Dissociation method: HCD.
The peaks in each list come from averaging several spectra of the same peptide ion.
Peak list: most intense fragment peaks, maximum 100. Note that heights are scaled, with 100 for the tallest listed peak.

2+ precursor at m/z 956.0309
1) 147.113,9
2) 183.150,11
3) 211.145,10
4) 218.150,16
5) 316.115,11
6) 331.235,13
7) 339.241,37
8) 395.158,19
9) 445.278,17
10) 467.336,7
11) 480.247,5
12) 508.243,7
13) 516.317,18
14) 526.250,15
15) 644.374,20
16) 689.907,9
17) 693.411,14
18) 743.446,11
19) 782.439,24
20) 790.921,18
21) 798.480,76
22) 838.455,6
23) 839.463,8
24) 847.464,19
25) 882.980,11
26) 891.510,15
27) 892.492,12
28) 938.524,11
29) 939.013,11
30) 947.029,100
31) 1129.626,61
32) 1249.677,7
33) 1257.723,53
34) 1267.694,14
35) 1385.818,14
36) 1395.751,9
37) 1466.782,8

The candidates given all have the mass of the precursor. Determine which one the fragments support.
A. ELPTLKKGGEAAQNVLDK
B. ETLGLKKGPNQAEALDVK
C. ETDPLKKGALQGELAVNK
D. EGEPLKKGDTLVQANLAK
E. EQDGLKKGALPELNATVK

EGEPLKKGDTLVQANLAK, option D.

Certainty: 99%
Annotation: {"947.029": "p-H2O^2", "798.480": "y(15)^2", "1129.626": "y(11)", "1257.723": "y(12)", "339.241": "internal PLK", "782.439": "b(7)", "644.374": "y(6)", "395.158": "b(4)-H2O", "847.464": "b(16)^2", "516.317": "y(5)", "790.921": "b(15)^2", "445.278": "y(4)", "218.150": "y(2)", "526.250": "b(5)", "891.510": "y(17)^2", "1267.694": "b(12)", "693.411": "y(13)^2", "1385.818": "y(13)", "331.235": "y(3)", "183.150": "internal PL-CO", "882.980": "b(17)^2", "316.115": "b(3)", "743.446": "y(7)", "211.145": "internal PL", "147.113": "y(1)", "1395.751": "b(13)", "839.463": "b(8)", "1466.782": "b(14)", "467.336": "internal PLKK", "508.243": "b(5)-H2O", "1249.677": "b(12)-H2O", "838.455": "b(16)-H2O^2"}